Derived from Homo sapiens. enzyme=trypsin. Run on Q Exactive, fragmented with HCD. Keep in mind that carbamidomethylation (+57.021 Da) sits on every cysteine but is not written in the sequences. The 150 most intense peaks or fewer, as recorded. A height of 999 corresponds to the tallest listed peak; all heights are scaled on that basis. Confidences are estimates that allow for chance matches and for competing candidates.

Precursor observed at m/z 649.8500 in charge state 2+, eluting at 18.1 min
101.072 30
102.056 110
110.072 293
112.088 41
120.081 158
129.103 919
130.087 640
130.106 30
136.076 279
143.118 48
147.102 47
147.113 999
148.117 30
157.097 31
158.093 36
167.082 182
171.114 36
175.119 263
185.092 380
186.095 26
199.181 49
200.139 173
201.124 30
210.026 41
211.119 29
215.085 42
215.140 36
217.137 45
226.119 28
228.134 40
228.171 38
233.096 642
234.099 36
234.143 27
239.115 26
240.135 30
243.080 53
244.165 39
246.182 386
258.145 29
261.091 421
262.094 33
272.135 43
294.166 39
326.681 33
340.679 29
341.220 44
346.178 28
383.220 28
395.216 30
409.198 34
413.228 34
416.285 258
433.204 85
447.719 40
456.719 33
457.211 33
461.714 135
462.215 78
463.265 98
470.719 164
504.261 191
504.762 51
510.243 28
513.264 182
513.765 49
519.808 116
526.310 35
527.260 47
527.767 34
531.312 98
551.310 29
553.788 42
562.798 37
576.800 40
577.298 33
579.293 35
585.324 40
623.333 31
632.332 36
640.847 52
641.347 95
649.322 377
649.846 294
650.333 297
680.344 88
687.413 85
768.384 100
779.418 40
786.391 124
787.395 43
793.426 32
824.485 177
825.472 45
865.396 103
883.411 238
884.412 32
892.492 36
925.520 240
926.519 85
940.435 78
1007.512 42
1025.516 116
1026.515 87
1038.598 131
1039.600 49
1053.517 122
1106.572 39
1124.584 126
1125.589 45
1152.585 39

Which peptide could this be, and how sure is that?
{"EMLTHRN(+0.98)GLVK": 0.99}

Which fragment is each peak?
y1 at 147.11, y2 at 246.18, y4 at 416.29, y5 at 531.31, y6 at 687.41, y7 at 824.49, y8 at 925.52, y8²⁺ at 463.27, y9 at 1038.60, y9²⁺ at 519.81, y10²⁺ at 585.32, b2 at 261.09, b6 at 768.38, b7 at 883.41, b8 at 940.44, b8²⁺ at 470.72, b9 at 1053.52, b9²⁺ at 527.26, b10 at 1152.59, b10²⁺ at 576.80, y1-H2O at 129.10, y1-NH3 at 130.09, y2-H2O at 228.17, b2-H2O at 243.08, b4-H2O at 457.21, b7-H2O at 865.40, b7-H2O²⁺ at 433.20, b8-H2O²⁺ at 461.71, a1 at 102.06, a2 at 233.10, a3 at 346.18, a9 at 1025.52, a10 at 1124.58, precursor-H2O²⁺ at 640.85, precursor²⁺ at 649.85, int(GL-CO) at 143.12, int(GL) at 171.11, int(TH-CO) at 211.12, int(LT) at 215.14, int(TH) at 239.12, int(RN(+0.98)) at 272.14, int(HR) at 294.17, int(THR) at 395.22, int(THRN(+0.98)) at 510.24, immonium H at 110.07, immonium R-NH3 at 112.09, y1-H2O isotope at 130.11, y1 isotope at 148.12, a2 isotope at 234.10, b2 isotope at 262.09, b8-H2O²⁺ isotope at 462.22, b10²⁺ isotope at 577.30, b7 isotope at 884.41, y8 isotope at 926.52, a9 isotope at 1026.52, y9 isotope at 1039.60, a10 isotope at 1125.59

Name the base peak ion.
m/z 147.113 is labelled y1, which refers to the last residue (K), charge 1+.